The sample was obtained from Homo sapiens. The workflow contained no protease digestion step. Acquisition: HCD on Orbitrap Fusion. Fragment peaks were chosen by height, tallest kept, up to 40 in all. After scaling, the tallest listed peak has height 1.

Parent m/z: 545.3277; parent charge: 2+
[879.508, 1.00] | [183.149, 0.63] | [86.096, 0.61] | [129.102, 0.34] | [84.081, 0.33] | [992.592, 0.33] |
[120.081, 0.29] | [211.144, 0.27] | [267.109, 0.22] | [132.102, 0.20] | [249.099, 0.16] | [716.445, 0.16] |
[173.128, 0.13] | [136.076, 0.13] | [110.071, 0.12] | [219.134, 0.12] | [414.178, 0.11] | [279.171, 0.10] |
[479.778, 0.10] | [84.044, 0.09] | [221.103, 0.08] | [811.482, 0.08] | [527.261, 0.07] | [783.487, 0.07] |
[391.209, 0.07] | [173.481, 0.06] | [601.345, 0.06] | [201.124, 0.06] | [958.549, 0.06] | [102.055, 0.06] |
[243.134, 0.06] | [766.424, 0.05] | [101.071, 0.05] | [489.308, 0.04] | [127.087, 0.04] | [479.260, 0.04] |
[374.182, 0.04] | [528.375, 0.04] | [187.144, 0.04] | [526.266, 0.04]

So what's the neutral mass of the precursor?
1088.641 Da, i.e. (m/z − 1.00728) × 2.

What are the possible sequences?
1) PLYARPIFL - confident

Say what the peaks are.
132.102 → y1
279.171 → y2
489.308 → y4
716.445 → y6
879.508 → y7
992.592 → y8
211.144 → b2
601.345 → b5
811.482 → b7
958.549 → b8
479.778 → b8^2+
183.149 → a2
783.487 → a7
391.209 → int. YAR
86.096 → immonium L/I
120.081 → immonium F
136.076 → immonium Y

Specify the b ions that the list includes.
b2, b5, b7 and b8.

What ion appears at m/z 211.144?
The peak at m/z 211.144 is the ion b2, which here means the first 2 residues (PL), charge 1+.

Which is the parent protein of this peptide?
Long-chain fatty acid transport protein 4 (SLC27A4, Q6P1M0), residues 574 to 582.